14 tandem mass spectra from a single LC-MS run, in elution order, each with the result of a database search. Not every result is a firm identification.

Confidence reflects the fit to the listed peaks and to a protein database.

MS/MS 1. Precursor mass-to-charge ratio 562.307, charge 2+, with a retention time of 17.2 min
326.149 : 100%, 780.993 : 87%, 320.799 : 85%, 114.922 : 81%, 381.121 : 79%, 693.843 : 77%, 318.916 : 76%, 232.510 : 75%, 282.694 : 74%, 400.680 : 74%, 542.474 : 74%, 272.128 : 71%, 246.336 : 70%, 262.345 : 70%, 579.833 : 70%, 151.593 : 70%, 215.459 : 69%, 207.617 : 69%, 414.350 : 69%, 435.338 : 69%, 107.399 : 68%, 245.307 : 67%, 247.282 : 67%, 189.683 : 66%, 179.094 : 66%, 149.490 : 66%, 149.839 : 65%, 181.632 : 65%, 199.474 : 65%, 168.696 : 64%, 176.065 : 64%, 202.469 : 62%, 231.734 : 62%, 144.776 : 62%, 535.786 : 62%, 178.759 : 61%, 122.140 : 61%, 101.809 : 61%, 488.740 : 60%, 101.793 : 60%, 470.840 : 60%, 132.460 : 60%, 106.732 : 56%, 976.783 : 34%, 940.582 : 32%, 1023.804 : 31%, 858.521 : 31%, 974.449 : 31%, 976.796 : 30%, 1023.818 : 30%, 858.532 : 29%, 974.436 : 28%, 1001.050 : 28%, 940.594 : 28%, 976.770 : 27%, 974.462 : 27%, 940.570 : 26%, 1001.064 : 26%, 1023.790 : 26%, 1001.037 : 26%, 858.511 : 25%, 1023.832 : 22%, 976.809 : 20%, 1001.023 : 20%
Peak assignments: no assignments
Top hit: unknown

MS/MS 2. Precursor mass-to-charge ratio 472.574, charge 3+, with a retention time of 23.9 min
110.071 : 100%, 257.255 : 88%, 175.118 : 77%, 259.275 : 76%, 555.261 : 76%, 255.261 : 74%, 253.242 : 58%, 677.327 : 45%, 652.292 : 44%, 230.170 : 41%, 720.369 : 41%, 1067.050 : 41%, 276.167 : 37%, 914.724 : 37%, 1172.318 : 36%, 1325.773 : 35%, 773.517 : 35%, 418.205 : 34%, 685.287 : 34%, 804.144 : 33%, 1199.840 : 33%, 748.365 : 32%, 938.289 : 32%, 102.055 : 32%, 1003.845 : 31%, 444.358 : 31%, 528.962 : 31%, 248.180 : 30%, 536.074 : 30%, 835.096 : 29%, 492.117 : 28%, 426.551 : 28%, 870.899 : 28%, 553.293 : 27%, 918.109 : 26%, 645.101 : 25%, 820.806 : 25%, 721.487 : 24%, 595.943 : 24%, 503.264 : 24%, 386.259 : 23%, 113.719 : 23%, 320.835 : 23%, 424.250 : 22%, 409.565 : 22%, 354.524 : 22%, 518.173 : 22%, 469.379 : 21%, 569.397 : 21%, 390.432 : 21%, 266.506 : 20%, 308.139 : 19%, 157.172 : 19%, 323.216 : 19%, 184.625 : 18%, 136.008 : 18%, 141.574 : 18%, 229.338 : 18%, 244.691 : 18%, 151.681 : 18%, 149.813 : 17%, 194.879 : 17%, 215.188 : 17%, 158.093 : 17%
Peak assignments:
110.07: imm H
175.12: y1
555.26: y4
677.33: b5
230.17: whole tag
720.37: a6
418.21: y3
748.37: b6
503.26: b3
158.09: y1-NH3
Top hit: [TMT6plex]-DTGSSAIHQDR
Certainty: 0.80

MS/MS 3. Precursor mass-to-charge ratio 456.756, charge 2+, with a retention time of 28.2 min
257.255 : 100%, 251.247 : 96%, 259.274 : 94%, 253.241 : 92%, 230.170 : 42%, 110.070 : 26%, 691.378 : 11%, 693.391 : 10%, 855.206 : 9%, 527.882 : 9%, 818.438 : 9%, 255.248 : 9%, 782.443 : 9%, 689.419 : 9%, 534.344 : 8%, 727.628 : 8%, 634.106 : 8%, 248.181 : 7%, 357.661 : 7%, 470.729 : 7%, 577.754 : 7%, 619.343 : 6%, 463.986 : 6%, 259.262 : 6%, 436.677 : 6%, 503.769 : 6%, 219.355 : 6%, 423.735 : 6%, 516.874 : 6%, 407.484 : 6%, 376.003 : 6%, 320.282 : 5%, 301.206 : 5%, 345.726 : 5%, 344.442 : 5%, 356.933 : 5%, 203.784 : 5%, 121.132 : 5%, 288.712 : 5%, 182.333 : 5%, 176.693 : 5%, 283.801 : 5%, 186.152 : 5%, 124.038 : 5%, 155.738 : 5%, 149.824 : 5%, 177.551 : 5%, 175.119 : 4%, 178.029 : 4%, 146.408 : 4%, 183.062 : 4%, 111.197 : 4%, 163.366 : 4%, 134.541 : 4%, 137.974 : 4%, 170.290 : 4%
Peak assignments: no assignments
Top hit: unidentified

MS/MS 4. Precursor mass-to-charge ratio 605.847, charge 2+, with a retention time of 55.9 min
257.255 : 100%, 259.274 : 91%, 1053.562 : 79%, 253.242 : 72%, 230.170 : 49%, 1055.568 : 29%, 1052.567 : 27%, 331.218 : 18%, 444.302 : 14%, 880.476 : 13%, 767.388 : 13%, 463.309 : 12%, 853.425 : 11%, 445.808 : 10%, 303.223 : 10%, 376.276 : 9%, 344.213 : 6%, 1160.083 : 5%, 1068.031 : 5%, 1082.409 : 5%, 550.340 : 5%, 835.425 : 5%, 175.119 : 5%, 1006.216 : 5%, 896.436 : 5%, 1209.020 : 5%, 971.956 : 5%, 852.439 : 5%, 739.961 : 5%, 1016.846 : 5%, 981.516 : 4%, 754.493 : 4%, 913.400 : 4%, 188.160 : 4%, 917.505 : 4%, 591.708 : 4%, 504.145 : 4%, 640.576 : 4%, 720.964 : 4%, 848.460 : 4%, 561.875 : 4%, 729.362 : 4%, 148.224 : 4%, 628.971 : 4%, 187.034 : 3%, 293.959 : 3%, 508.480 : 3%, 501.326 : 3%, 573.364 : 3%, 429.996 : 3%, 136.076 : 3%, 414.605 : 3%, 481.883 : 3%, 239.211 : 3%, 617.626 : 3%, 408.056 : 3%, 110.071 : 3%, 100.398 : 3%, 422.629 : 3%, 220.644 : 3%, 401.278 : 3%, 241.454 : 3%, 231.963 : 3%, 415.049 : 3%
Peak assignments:
230.17: whole tag
331.22: b1
444.30: b2
880.48: y6
767.39: y5
463.31: y2
303.22: a1
376.28: y1
550.34: y3
835.43: b6
501.33: b3
Top hit: [TMT6plex]-TLGC[Carbamidomethyl]SSK[TMT6plex]
Certainty: 0.75

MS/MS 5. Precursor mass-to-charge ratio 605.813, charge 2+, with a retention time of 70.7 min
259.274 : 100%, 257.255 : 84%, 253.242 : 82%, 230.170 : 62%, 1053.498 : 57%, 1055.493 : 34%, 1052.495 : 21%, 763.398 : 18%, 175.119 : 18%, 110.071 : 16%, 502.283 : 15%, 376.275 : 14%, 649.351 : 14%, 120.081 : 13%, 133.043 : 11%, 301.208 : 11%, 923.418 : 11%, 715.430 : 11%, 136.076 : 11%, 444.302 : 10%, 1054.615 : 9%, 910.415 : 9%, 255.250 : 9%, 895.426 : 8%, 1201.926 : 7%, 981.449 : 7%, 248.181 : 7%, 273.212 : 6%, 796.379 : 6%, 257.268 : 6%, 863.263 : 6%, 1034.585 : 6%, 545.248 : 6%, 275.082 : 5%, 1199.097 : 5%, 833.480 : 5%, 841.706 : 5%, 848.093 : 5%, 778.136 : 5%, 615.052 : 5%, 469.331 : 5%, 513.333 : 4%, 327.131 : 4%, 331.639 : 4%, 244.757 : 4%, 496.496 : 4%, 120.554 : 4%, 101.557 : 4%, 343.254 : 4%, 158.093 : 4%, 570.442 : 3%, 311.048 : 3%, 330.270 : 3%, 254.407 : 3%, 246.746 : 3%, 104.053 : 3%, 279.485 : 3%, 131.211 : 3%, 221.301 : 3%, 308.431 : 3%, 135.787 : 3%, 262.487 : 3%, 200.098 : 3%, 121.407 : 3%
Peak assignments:
230.17: whole tag
763.40: b5
175.12: y1
502.28: b3
649.35: b4
120.08: imm F
133.04: imm C(cam)
301.21: b1
923.42: b6
910.42: y7
895.43: a6
273.21: a1
796.38: y6
545.25: y4-NH3
158.09: y1-NH3
Top hit: [TMT6plex]-ANSFNC[Carbamidomethyl]IR
Certainty: 0.95
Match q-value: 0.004 | Protein match: GPR158/179 extracellular domain-containing protein (MGAL_10B009513, A0A8B6DC29)

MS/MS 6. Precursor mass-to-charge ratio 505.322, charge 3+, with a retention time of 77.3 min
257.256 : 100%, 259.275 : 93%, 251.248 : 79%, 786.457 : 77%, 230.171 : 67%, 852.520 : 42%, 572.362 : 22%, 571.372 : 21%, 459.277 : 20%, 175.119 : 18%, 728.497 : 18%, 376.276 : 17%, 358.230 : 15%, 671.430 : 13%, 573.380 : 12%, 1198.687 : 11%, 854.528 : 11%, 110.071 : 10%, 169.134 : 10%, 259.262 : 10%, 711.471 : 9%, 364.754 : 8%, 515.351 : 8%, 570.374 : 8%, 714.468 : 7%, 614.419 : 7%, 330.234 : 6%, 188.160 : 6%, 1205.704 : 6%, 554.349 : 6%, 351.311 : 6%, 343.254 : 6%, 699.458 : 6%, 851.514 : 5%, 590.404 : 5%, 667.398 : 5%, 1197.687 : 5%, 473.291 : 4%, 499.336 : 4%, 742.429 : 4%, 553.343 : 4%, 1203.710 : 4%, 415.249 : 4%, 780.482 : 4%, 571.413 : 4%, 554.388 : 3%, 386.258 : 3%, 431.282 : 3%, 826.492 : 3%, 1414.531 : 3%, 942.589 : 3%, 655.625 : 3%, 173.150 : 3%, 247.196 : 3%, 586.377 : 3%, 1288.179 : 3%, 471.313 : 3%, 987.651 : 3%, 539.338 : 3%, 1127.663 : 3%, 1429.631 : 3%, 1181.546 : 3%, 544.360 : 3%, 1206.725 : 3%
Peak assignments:
786.46: b5
230.17: whole tag
572.36: b3
459.28: b2
175.12: y1
728.50: y4
358.23: b1
671.43: b4
711.47: y4-NH3
364.75: y4++
515.35: y2-NH3
614.42: y3-NH3
330.23: a1
554.35: b3-H2O
554.39: internal PVK[TMT6plex]
431.28: a2
826.49: y5-NH3
942.59: y6
544.36: a3
Top hit: [TMT6plex]-QTLVDPVK[TMT6plex]R
Certainty: 0.85
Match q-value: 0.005 | Protein match: Receptor-interacting serine/threonine-protein kinase 1 (MGAL_10B040088, A0A8B6D6Q9)

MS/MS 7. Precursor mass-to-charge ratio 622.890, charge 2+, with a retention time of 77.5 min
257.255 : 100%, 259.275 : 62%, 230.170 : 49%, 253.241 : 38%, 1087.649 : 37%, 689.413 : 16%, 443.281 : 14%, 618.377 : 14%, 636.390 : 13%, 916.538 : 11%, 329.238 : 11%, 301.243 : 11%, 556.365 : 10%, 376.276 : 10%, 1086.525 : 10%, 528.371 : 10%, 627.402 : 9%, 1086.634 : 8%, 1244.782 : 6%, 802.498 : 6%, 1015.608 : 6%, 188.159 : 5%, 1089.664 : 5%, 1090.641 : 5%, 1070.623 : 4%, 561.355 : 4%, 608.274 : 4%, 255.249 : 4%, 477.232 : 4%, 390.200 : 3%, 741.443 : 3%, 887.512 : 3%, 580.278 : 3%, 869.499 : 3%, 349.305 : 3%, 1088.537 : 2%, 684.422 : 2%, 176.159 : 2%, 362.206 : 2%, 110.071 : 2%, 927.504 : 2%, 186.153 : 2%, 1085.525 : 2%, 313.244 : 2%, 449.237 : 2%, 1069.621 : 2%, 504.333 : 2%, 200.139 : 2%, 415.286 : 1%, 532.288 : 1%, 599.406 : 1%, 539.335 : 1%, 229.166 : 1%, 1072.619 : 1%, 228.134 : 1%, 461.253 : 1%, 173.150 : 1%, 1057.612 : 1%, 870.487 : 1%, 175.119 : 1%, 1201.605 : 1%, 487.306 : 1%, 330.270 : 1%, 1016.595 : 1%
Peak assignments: no assignments
Top hit: unknown

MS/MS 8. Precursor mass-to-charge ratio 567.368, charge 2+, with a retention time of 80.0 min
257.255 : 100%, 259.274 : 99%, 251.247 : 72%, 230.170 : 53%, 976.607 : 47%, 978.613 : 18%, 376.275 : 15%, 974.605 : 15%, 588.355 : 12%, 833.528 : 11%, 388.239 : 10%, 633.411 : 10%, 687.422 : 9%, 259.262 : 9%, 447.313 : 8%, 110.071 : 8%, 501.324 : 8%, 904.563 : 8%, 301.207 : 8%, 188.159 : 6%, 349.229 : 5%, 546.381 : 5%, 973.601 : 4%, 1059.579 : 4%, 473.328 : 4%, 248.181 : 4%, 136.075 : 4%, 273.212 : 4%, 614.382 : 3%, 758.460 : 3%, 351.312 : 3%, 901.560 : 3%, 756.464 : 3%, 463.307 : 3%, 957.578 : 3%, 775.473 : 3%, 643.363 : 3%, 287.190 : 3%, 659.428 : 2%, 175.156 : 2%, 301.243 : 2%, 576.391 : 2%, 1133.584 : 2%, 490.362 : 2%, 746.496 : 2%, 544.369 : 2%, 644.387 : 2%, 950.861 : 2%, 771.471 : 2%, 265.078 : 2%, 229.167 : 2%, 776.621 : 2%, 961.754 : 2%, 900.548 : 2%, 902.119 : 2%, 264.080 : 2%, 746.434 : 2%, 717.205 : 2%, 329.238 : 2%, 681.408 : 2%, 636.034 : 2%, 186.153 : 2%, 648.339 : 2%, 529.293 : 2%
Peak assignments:
230.17: whole tag
376.28: y1
588.36: b4
833.53: y6
388.24: b2
633.41: y4
687.42: b5
447.31: y2
501.32: b3
301.21: b1
546.38: y3
473.33: a3
273.21: a1
758.46: b6
659.43: a5
746.50: y5
Top hit: [TMT6plex]-ASISVAK[TMT6plex]
Certainty: 0.90
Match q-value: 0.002 | Protein match: Low-density lipoprotein receptor-related protein 1 (Alpha-2-macroglobulin receptor) (MGAL_10B063281, A0A8B6EE81)

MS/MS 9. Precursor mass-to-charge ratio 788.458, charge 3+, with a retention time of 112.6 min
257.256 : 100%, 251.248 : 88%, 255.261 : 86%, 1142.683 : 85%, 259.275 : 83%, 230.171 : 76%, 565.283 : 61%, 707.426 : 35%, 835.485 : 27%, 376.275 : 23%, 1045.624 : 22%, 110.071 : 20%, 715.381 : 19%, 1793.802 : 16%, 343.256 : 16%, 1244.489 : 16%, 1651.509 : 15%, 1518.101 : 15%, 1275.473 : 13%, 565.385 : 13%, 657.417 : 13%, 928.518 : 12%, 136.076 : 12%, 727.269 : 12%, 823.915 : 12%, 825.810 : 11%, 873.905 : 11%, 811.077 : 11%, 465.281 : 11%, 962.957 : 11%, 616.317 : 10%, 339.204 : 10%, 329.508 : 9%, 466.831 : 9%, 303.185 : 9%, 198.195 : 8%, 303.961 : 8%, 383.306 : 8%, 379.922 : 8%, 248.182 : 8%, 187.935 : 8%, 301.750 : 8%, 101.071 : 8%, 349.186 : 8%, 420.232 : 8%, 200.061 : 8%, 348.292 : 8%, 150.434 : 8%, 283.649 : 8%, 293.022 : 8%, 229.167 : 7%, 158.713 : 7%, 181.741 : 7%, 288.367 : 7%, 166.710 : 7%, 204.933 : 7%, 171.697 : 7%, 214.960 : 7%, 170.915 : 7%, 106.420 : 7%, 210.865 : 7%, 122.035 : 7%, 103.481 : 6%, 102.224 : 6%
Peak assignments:
1142.68: y9
230.17: whole tag
565.28: b3
707.43: y4
835.49: y6
376.28: y1
1045.62: y8
657.42: internal PTTK[TMT6plex]
136.08: imm Y
339.20: internal PIGA
Top hit: [TMT6plex]-YGDPTTK[TMT6plex]PPIGAPAYK[TMT6plex]
Certainty: 0.90
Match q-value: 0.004 | Protein match: Uncharacterized protein (MGAL_10B010714, A0A8B6CA98)

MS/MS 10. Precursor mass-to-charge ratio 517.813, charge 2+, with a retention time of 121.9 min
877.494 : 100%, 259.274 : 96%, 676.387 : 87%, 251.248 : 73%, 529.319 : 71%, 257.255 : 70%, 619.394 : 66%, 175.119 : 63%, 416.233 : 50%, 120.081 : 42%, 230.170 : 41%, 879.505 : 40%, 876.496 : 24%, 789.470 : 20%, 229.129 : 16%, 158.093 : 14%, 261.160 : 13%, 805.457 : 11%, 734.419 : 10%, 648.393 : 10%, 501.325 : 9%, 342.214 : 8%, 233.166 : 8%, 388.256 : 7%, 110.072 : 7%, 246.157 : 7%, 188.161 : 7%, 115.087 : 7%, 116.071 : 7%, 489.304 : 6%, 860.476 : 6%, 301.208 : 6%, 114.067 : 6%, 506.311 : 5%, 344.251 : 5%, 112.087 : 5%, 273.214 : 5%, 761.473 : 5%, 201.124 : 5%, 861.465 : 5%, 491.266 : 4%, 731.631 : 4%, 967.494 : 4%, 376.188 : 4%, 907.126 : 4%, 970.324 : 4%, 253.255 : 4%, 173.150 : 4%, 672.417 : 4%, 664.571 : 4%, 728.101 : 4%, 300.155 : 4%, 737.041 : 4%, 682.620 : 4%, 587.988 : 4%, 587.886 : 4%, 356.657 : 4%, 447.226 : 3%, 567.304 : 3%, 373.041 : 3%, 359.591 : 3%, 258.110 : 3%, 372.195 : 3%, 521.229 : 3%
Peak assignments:
676.39: b4
529.32: b3
619.39: y5
175.12: y1
416.23: b2
120.08: imm F
230.17: whole tag
789.47: b5
229.13: y2-NH3
158.09: y1-NH3
261.16: internal IF
734.42: y6
648.39: a4
501.33: a3
342.21: y3-NH3
233.17: internal IF-CO
246.16: y2
301.21: b1
506.31: y4
112.09: imm R-NH3
273.21: a1
761.47: a5
376.19: internal DIF
Top hit: [TMT6plex]-ADIFLAR
Certainty: 0.90
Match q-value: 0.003 | Protein match: Caspase 2 (MGAL_10B042331, A0A8B6BZ93)

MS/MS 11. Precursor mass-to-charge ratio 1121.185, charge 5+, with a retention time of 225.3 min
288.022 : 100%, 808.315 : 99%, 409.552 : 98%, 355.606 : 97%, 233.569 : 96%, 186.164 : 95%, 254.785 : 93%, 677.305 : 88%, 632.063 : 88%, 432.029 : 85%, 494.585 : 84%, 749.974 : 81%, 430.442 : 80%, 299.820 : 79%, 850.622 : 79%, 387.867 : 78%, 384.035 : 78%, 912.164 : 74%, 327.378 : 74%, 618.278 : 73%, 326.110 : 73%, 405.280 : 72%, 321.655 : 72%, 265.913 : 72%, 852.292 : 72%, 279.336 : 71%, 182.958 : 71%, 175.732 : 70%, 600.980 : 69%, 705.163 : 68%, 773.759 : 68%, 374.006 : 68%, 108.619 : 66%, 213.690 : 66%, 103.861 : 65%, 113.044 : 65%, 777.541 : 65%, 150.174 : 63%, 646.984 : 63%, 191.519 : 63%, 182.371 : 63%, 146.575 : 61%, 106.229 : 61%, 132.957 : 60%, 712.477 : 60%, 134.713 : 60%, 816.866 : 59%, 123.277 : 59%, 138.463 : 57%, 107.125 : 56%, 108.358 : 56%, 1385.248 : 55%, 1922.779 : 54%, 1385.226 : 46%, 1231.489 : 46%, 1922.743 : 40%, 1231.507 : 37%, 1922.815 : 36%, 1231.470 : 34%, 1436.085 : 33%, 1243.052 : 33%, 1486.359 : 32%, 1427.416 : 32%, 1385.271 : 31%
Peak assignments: no assignments
Top hit: not identified

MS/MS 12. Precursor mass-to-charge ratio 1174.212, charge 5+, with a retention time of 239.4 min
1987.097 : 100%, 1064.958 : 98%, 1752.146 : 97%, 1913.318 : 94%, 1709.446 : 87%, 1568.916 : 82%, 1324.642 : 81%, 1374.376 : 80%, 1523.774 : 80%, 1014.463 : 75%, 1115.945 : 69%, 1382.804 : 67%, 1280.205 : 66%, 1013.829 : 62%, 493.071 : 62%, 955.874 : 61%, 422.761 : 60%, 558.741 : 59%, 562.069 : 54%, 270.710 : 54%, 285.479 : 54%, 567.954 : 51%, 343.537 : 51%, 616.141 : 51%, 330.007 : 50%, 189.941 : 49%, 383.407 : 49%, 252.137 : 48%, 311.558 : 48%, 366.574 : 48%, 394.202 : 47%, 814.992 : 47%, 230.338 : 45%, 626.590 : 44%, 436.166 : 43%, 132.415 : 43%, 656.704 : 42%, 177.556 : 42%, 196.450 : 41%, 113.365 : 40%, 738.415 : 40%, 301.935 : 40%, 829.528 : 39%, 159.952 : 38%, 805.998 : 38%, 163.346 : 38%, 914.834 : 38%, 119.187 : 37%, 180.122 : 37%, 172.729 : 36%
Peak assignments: no assignments
Top hit: unknown

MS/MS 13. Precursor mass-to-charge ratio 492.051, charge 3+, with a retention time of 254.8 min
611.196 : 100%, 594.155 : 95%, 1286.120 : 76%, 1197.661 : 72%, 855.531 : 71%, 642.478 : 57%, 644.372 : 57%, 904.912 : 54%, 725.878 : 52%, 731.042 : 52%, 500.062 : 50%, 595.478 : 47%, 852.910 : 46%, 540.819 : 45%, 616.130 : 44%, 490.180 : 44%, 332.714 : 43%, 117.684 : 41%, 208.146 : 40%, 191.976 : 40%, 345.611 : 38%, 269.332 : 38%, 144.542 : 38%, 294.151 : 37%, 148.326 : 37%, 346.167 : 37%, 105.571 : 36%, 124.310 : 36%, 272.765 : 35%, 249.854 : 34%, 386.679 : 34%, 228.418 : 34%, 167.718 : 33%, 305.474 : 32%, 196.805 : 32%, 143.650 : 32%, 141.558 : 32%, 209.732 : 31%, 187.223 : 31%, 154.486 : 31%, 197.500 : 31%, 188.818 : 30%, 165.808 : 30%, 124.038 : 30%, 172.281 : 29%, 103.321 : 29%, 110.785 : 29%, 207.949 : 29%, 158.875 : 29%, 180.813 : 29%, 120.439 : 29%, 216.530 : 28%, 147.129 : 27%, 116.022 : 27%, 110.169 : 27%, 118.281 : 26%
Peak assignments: no assignments
Top hit: no peptide assigned

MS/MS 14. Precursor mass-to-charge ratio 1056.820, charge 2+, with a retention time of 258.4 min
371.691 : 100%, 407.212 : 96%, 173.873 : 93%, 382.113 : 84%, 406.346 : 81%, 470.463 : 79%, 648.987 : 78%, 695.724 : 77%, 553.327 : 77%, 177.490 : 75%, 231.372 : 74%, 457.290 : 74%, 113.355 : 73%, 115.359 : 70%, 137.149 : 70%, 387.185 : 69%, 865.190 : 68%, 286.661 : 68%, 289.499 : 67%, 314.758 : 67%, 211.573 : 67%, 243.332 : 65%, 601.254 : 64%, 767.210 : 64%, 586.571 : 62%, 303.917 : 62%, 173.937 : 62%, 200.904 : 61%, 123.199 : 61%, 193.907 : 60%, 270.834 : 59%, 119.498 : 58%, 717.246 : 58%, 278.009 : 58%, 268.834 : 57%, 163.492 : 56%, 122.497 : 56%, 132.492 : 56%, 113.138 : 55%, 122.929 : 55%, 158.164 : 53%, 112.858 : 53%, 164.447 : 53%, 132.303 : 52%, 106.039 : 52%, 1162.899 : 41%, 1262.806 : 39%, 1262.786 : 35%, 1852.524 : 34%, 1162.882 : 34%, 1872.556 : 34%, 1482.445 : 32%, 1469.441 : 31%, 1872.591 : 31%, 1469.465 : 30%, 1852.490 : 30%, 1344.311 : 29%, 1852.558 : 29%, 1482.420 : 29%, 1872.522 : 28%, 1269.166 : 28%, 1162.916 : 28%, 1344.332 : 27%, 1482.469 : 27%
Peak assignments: no assignments
Top hit: unknown

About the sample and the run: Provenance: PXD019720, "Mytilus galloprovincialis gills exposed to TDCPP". Source organism: Mytilus galloprovincialis. Sample conditions: run type: fraction series; material: gills; mixed conditions: control, solvent control (acetone) and TDCPP 10 µg/L at 7 and 28 days; extract: high pH reversed-phase peptide fraction; fraction: fraction 6. Protein digestion was performed with trypsin. Spectra were acquired on LTQ Orbitrap Elite.